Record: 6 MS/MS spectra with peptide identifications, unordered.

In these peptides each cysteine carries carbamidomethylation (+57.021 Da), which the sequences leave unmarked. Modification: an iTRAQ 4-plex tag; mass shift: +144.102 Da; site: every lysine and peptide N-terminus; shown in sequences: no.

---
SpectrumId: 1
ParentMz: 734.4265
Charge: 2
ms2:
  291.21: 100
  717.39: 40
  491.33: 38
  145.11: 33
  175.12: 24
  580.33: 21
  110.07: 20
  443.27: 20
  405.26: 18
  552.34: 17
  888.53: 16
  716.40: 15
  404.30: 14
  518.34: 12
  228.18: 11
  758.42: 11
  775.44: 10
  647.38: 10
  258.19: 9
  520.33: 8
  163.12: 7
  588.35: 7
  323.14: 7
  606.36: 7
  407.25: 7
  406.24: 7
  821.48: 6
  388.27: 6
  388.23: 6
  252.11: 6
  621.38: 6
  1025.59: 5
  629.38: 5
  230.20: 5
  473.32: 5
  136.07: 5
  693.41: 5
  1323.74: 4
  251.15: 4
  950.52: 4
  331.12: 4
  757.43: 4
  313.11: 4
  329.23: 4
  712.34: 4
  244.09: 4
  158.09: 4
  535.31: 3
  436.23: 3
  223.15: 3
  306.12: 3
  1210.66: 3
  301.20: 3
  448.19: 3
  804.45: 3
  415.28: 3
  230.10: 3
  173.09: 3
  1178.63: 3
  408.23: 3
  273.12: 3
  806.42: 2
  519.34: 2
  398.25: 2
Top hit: IANHLQELNK
Probability: 99%
Modified residues: only the fixed ones
Share of listed intensity explained: 58%
Neutral mass: 1466.838 Da
Ion assignments: 110.07 imm H, 145.11 intact tag, 223.15 internal-HL-CO, 230.20 a1, 251.15 internal-HL, 252.11 internal-NH, 258.19 b1, 291.21 y1, 323.14 internal-ANH, 329.23 b2, 405.26 y2, 415.28 a3, 436.23 internal-ANHL, 443.27 b3, 518.34 y3, 552.34 a4, 580.33 b4, 629.38 y4-H2O, 647.38 y4, 693.41 b5, 757.43 y5-H2O, 758.42 y5-NH3, 775.44 y5, 804.45 b6-NH3, 821.48 b6, 888.53 y6, 950.52 b7, 1025.59 y7, 1210.66 y9

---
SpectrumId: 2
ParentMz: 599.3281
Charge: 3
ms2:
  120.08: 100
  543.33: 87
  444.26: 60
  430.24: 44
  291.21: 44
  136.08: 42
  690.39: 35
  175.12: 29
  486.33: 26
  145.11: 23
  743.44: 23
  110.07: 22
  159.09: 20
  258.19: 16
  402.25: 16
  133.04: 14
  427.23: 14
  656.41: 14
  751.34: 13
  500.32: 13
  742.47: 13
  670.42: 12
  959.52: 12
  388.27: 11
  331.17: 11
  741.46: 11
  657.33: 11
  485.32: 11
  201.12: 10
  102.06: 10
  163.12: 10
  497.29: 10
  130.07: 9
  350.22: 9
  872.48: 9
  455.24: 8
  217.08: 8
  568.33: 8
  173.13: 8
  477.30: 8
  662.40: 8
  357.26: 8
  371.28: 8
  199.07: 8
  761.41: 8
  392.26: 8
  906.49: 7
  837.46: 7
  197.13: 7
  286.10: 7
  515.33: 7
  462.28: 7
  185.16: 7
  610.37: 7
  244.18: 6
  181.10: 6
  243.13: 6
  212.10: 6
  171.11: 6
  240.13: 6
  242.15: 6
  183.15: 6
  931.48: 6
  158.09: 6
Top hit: DAVLFFSESLVPTAR
Probability: 99%
Modified residues: only the fixed ones
Share of listed intensity explained: 56%
Neutral mass: 1794.962 Da
Ion assignments: 102.06 imm E, 120.08 imm F, 145.11 intact tag, 158.09 y1-NH3, 171.11 internal-AV, 173.13 internal-SL-CO, 175.12 y1, 197.13 internal-VP, 199.07 internal-SE-H2O, 201.12 internal-SL, 217.08 internal-SE, 331.17 b2, 402.25 a3, 427.23 y4-NH3, 430.24 b3, 444.26 y4, 515.33 a4, 543.33 b4, 656.41 y6, 662.40 a5, 690.39 b5, 743.44 y7, 837.46 b6, 872.48 y8, 906.49 b7-H2O, 959.52 y9

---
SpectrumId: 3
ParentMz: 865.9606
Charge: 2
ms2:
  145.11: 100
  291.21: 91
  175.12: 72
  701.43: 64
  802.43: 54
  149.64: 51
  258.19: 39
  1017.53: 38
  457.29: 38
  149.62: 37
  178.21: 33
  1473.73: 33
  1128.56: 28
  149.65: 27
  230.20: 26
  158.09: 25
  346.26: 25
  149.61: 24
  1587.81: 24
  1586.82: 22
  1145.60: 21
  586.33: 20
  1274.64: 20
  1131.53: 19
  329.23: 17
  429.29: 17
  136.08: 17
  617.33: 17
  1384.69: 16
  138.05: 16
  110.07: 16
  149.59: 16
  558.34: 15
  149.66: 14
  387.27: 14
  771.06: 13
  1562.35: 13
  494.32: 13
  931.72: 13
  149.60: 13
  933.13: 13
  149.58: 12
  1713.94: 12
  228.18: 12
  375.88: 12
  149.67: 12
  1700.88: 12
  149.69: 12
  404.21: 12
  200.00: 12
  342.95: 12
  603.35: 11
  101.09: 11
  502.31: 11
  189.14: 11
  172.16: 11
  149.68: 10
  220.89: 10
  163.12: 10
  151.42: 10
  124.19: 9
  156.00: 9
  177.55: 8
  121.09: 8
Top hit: LAQEQGGSDNSLLVR
Probability: 99%
Modified residues: only the fixed ones
Share of listed intensity explained: 41%
Neutral mass: 1729.907 Da
Ion assignments: 145.11 intact tag, 158.09 y1-NH3, 175.12 y1, 230.20 a1, 258.19 b1, 329.23 b2, 387.27 y3, 429.29 a3, 457.29 b3, 558.34 a4, 586.33 b4, 701.43 y6, 1017.53 y10, 1128.56 y11-NH3, 1274.64 y12, 1384.69 y13-H2O, 1473.73 y14

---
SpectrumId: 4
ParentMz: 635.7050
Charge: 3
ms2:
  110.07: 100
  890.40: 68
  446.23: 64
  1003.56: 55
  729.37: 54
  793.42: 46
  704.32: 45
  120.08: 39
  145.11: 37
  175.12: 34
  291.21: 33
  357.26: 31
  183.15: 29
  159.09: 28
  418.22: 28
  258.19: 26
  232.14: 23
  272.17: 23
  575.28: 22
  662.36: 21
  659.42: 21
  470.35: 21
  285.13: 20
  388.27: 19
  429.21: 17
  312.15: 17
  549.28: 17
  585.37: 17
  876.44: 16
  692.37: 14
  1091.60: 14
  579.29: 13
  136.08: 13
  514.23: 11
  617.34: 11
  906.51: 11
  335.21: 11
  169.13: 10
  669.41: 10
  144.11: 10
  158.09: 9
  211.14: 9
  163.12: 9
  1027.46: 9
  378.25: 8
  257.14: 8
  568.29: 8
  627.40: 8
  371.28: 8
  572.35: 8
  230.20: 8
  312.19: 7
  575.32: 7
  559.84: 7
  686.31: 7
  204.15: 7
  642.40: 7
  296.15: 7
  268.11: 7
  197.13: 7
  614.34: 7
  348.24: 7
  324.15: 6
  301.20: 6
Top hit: FQEIPLGPLPPPSPK
Probability: 90%
Modified residues: only the fixed ones
Share of listed intensity explained: 15%
Neutral mass: 1904.093 Da
Ion assignments: 120.08 imm F, 145.11 intact tag, 291.21 y1, 335.21 y5++, 388.27 y2, 549.28 b3, 572.35 y4, 662.36 b4, 669.41 y5

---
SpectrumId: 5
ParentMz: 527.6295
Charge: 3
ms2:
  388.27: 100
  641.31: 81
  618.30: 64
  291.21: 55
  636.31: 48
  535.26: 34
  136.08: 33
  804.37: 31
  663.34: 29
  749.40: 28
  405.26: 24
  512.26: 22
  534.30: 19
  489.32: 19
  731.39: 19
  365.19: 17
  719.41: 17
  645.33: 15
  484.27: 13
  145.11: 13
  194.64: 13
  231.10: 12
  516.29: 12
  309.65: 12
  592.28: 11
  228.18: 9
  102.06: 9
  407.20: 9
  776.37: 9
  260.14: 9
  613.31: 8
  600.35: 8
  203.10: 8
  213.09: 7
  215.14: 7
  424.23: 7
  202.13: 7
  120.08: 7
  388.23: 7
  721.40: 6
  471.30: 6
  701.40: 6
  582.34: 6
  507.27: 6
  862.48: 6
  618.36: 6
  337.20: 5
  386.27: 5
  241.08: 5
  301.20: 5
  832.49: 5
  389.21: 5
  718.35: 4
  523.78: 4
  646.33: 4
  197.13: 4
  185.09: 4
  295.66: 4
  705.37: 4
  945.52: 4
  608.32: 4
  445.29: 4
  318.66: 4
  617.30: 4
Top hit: DFQTLLTETPK
Probability: 99%
Modified residues: only the fixed ones
Share of listed intensity explained: 55%
Neutral mass: 1579.867 Da
Ion assignments: 102.06 imm E, 120.08 imm F, 145.11 intact tag, 194.64 y2++, 197.13 internal-TL-H2O, 203.10 internal-TE-CO, 213.09 internal-TE-H2O, 215.14 internal-TL, 231.10 internal-TE, 260.14 b1, 291.21 y1, 388.27 y2, 407.20 b2, 471.30 y3-H2O, 489.32 y3, 507.27 a3, 535.26 b3, 600.35 y4-H2O, 608.32 a4, 618.30 b4-H2O, 618.36 y4, 636.31 b4, 701.40 y5-H2O, 719.41 y5, 721.40 a5, 731.39 b5-H2O, 749.40 b5, 832.49 y6, 862.48 b6, 945.52 b7-H2O

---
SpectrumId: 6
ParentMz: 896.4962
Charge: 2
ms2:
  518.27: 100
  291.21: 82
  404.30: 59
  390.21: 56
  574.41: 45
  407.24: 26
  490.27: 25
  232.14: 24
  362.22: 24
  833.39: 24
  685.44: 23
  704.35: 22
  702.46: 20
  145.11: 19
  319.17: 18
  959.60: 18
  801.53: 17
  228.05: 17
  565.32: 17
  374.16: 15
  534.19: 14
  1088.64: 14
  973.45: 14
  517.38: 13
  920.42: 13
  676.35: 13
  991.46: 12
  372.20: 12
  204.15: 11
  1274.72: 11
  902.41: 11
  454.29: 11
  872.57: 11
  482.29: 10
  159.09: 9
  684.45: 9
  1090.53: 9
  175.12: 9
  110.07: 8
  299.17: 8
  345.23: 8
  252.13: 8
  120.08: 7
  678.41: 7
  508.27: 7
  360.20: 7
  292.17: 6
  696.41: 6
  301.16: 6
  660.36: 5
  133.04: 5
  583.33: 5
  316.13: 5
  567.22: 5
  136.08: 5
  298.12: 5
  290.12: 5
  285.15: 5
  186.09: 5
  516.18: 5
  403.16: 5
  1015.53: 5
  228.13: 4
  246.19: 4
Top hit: SSAQWESAVQGLLK
Probability: 99%
Modified residues: only the fixed ones
Share of listed intensity explained: 77%
Neutral mass: 1790.978 Da
Ion assignments: 145.11 intact tag, 159.09 imm W, 186.09 internal-QG, 204.15 a1, 228.13 internal-VQ, 232.14 b1, 285.15 internal-VQG, 291.21 y1, 298.12 internal-WE-H2O, 299.17 internal-AVQ, 301.16 b2-H2O, 316.13 internal-WE, 319.17 b2, 362.22 a3, 372.20 b3-H2O, 390.21 b3, 403.16 internal-WES, 404.30 y2, 490.27 a4, 517.38 y3, 518.27 b4, 574.41 y4, 676.35 a5, 685.44 y5-NH3, 702.46 y5, 704.35 b5, 801.53 y6, 833.39 b6, 872.57 y7, 902.41 b7-H2O, 920.42 b7, 959.60 y8, 973.45 b8-H2O, 991.46 b8, 1088.64 y9, 1090.53 b9, 1274.72 y10

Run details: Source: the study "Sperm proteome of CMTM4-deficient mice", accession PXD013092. Species of origin: Mus musculus. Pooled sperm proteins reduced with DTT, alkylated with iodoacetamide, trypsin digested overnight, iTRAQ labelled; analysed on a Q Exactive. Sample details: material: sperm; itraq mix: Cmtm4 knockout and wild type. Enzyme used for proteolysis: trypsin. The experiment used Q Exactive as its mass spectrometer.